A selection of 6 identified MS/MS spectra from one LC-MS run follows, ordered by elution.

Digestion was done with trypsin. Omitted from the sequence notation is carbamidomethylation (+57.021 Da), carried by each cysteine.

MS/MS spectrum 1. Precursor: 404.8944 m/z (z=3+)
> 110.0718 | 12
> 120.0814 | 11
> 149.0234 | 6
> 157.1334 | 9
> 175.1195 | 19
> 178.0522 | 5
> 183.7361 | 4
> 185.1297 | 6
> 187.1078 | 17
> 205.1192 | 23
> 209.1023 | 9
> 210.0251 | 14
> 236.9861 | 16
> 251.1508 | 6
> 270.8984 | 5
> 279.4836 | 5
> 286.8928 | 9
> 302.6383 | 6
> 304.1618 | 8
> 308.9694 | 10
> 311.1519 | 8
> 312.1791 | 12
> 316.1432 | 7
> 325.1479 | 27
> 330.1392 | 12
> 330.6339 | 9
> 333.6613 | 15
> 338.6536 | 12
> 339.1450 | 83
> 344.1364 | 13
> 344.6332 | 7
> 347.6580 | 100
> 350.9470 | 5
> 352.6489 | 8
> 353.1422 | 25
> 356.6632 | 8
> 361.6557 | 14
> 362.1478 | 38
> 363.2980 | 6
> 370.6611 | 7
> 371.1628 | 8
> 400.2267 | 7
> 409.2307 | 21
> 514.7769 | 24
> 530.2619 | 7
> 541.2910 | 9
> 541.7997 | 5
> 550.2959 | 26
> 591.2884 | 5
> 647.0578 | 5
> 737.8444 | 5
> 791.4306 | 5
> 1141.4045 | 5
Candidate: LATQLRPEER, probable, 90%
Formula: C51H89N17O17
Monoisotopic mass: 1211.6622 Da
Assignments:
mz,ion
157.1334,a(2)+
175.1195,y(1)+
185.1297,b(2)+
304.1618,y(2)+
400.2267,y(6)++
514.7769,y(8)++
530.2619,y(4)+
541.2910,y(9)-H2O++
550.2959,y(9)++

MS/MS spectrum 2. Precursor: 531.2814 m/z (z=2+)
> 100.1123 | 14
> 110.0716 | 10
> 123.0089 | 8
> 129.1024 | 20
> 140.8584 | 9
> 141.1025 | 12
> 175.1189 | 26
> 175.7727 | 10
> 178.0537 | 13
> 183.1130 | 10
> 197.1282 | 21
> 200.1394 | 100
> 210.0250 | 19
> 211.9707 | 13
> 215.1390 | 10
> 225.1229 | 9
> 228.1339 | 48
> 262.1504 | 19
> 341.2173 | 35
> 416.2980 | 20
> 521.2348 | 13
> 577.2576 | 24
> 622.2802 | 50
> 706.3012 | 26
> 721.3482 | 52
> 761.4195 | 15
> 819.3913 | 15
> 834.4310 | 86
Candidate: NILVTSGSDR, probable, 90%
Formula: C43H76N14O17
Monoisotopic mass: 1060.5513 Da
Assignments:
mz,ion
175.1189,y(1)+
200.1394,a(2)+
228.1339,b(2)+
341.2173,b(3)+
521.2348,y(5)+
622.2802,y(6)+
721.3482,y(7)+
834.4310,y(8)+

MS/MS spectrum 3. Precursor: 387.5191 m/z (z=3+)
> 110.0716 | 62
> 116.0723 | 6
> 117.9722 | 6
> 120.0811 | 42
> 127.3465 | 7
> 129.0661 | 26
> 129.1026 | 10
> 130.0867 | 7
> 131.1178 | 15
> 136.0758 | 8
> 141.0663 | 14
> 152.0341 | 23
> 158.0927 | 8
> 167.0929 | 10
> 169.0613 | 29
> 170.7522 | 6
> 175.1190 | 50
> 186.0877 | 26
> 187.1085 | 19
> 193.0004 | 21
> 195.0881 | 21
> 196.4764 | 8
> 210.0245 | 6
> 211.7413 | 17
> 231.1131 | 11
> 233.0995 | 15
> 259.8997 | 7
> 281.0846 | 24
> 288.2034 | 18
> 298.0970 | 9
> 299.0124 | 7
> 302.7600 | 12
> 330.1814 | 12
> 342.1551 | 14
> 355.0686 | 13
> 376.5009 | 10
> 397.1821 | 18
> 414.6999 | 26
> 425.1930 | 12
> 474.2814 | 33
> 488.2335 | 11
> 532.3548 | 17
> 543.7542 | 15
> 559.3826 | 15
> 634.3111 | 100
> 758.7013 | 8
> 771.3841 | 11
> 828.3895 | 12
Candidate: GQFGHCWIR, secure, 99%
Formula: C52H73N17O12S
Monoisotopic mass: 1159.5345 Da
Assignments:
mz,ion
110.0716,immonium H
120.0811,immonium F
158.0927,a(2)+
167.0929,int. GH-CO
169.0613,b(2)-NH3+
175.1190,y(1)+
186.0877,b(2)+
195.0881,int. GH
288.2034,y(2)+
298.0970,int. HC
342.1551,int. FGH
414.6999,y(6)++
474.2814,y(3)+
488.2335,y(7)++
543.7542,y(8)-NH3++
634.3111,y(4)+
828.3895,y(6)+

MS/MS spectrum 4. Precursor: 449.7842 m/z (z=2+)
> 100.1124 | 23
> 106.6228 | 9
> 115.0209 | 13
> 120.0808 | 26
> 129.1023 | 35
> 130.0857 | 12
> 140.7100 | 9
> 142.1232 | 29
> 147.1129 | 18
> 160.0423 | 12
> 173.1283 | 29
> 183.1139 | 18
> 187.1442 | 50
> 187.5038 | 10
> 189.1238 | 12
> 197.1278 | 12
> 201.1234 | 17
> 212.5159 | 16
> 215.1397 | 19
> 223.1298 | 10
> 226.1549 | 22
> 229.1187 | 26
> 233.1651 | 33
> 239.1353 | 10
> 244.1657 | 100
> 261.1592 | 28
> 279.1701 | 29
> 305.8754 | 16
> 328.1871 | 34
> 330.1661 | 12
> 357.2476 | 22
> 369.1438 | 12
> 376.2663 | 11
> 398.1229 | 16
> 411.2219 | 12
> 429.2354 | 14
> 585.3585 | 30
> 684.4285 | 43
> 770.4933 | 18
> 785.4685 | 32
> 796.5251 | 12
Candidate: LTVEVLPK, secure, 99%
Formula: C42H75N9O12
Monoisotopic mass: 897.5535 Da
Assignments:
mz,ion
129.1023,y(1)-H2O+
130.0857,y(1)-NH3+
147.1129,y(1)+
187.1442,a(2)+
197.1278,b(2)-H2O+
215.1397,b(2)+
226.1549,y(2)-H2O+
244.1657,y(2)+
328.1871,int. VEV
330.1661,int. TVE
357.2476,y(3)+
429.2354,int. TVEV
585.3585,y(5)+
684.4285,y(6)+
785.4685,y(7)+

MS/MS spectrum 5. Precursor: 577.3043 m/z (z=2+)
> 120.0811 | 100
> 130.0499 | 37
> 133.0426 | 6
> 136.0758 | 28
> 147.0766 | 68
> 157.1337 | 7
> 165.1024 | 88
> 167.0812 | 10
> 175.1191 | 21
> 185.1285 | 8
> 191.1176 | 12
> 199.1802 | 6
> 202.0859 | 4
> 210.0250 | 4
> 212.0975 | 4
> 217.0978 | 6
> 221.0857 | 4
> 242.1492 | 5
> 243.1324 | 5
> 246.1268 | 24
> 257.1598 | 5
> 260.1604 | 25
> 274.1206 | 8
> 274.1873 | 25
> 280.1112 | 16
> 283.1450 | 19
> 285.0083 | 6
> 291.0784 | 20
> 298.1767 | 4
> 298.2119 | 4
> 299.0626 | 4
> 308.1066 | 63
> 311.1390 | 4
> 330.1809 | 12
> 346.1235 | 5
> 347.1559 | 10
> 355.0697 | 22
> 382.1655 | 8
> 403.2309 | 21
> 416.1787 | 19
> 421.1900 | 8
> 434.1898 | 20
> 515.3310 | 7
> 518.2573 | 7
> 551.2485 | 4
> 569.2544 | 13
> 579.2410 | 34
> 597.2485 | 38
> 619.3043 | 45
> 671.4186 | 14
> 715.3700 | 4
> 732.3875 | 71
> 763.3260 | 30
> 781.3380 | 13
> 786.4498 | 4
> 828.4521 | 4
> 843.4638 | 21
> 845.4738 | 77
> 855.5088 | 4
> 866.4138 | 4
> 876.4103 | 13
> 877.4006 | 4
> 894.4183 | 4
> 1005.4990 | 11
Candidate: YFGDGVGIAVR, probable, 90%
Formula: C53H80N14O15
Monoisotopic mass: 1152.5928 Da
Assignments:
mz,ion
120.0811,immonium F
136.0758,immonium Y
175.1191,y(1)+
242.1492,int. GIA
257.1598,y(2)-NH3+
274.1873,y(2)+
283.1450,a(2)+
311.1390,b(2)+
515.3310,y(5)+
671.4186,y(7)+
786.4498,y(8)+
843.4638,y(9)+

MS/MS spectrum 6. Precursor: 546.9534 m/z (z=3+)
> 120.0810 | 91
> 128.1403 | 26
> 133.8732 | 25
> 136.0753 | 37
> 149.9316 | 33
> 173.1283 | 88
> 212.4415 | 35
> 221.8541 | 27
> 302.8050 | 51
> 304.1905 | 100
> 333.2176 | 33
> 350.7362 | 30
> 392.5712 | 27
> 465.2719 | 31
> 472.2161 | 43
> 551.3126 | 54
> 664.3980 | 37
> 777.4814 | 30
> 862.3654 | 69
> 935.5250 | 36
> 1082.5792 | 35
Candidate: DRAEFQDLLYQIK, probable, 90%
Formula: C74H115N19O23
Monoisotopic mass: 1637.8413 Da
Assignments:
mz,ion
120.0810,immonium F
136.0753,immonium Y
472.2161,b(4)+
551.3126,y(4)+
664.3980,y(5)+
777.4814,y(6)+
862.3654,b(7)+